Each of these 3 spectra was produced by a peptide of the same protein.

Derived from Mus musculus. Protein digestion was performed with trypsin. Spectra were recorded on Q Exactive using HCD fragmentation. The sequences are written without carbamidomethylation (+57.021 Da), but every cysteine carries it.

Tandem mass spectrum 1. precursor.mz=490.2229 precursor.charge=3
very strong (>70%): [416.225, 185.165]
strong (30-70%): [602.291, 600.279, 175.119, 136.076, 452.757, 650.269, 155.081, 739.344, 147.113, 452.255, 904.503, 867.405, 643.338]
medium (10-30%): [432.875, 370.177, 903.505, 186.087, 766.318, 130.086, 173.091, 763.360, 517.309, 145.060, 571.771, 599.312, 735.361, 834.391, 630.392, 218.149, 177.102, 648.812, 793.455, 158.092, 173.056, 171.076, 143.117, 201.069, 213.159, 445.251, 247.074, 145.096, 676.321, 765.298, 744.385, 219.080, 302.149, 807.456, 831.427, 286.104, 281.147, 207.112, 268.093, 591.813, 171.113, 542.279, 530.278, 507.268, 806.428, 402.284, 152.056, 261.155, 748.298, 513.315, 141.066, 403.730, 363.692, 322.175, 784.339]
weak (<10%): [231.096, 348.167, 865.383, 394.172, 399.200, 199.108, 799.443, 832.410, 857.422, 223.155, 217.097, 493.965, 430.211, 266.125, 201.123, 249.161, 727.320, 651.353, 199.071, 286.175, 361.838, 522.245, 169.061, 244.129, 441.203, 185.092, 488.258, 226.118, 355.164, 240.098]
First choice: GDPGFQGAHGEPGSR
Confidence: very strong
Next best: none
Peak assignments: a2 at 145.060, y1-NH3 at 158.092, b2 at 173.056, y1 at 175.119, int. GAH at 266.125, y3-NH3 at 302.149, y7++ at 370.177, y4-NH3 at 399.200, y4 at 416.225, int. PGFQ at 430.211, y13+++ at 432.875, y11++ at 571.771, y12++ at 600.279, y6 at 602.291, y13++ at 648.812, y7 at 739.344, y9 at 867.405

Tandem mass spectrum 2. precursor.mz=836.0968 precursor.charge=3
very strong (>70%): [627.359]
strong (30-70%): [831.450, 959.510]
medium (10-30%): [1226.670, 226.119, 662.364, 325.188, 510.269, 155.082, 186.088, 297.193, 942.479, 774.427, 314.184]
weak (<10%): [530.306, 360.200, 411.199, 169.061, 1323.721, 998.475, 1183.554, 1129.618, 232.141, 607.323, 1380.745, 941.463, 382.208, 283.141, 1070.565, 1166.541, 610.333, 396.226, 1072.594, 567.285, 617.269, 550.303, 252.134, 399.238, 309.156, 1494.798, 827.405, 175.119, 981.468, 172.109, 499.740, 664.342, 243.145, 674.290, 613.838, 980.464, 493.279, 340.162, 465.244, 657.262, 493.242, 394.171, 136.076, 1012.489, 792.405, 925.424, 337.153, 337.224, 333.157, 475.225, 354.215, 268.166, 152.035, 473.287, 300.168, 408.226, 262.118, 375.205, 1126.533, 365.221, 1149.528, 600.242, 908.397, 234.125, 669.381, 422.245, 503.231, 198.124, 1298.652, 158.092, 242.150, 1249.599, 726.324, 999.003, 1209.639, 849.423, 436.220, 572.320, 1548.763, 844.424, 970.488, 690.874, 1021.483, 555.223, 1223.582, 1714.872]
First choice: GQPGAVGPQGYNGPPGLQGFPGLQGR
Confidence: very strong
Next best: none
Peak assignments: imm Y at 136.076, int. PG at 155.082, a2 at 158.092, b2-NH3 at 169.061, y1 at 175.119, b2 at 186.088, int. QP-CO at 198.124, int. QP at 226.119, y2 at 232.141, int. LQ at 242.150, int. GPP at 252.134, int. PGL at 268.166, b3 at 283.141, int. GPPG at 309.156, y6++ at 314.184, int. PGAV at 325.188, int. QGF at 333.157, b4 at 340.162, y3 at 360.200, int. PPGL at 365.221, int. VGPQ at 382.208, b5-NH3 at 394.171, int. PGLQ at 396.226, b5 at 411.199, y4 at 473.287, b6-NH3 at 493.242, int. PPGLQ at 493.279, b6 at 510.269, y5 at 530.306, int. PPGLQG at 550.303, b7 at 567.285, y6-NH3 at 610.333, y12++ at 613.838, int. PQGYNG at 617.269, y6 at 627.359, y13++ at 662.364, b8 at 664.342, y14++ at 690.874, y7 at 774.427, b9 at 792.405, y8 at 831.450, b10 at 849.423, y9-NH3 at 942.479, y9 at 959.510, y19++ at 970.488, y20++ at 999.003, b11 at 1012.489, y10 at 1072.594, b12 at 1126.533, y11 at 1129.618, b13 at 1183.554, y12-NH3 at 1209.639, y12 at 1226.670, y13 at 1323.721, y14 at 1380.745, y15 at 1494.798, y17 at 1714.872

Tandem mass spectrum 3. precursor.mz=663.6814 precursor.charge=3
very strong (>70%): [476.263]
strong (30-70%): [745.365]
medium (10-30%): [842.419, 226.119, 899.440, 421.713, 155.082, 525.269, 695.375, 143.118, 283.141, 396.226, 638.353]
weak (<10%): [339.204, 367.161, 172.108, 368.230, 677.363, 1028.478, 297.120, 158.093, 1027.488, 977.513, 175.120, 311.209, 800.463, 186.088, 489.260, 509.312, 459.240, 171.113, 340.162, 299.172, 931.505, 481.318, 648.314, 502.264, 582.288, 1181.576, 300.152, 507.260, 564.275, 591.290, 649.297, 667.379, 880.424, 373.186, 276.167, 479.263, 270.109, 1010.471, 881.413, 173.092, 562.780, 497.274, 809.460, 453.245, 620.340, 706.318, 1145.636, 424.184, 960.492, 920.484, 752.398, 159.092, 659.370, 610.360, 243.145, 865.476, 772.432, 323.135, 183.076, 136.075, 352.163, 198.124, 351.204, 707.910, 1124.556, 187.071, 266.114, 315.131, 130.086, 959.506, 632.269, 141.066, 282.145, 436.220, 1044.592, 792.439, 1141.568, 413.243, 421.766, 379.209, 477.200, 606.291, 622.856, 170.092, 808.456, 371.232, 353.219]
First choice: GLPGALGEIGPQGPPGDPGFR
Confidence: very strong
Next best: none
Peak assignments: a2 at 143.118, int. PG at 155.082, y1-NH3 at 158.093, b2 at 171.113, y1 at 175.120, int. QG at 186.088, int. GE at 187.071, int. PQ-CO at 198.124, int. PQ at 226.119, int. PGD at 270.109, int. GPQ at 283.141, int. GALG at 299.172, int. LPGA at 339.204, int. GPQG at 340.162, int. PPGD at 367.161, a5 at 368.230, y7++ at 373.186, y3 at 379.209, b5 at 396.226, int. LGEI at 413.243, y8++ at 421.713, int. PGDPG at 424.184, y4-NH3 at 459.240, y4 at 476.263, a6 at 481.318, b6 at 509.312, int. PGALGE at 525.269, y11++ at 562.780, y12-H2O++ at 582.288, y5 at 591.290, y6 at 648.314, a8 at 667.379, b8-H2O at 677.363, b8 at 695.375, y7 at 745.365, b9 at 808.456, y8 at 842.419, b10 at 865.476, y9 at 899.440, y10-NH3 at 1010.471, y11 at 1124.556, y12 at 1181.576
Apparently also in the isolation window: EANMEGIVTIMGLKPETR (3+, m/z 663.68): y2 at 276.167, b3 at 315.131, y4 at 502.264, y7 at 800.463, y8 at 931.505, y9 at 1044.592, y10 at 1145.636

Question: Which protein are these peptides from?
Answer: Collagen alpha-2(IV) chain (Col4a2, P08122).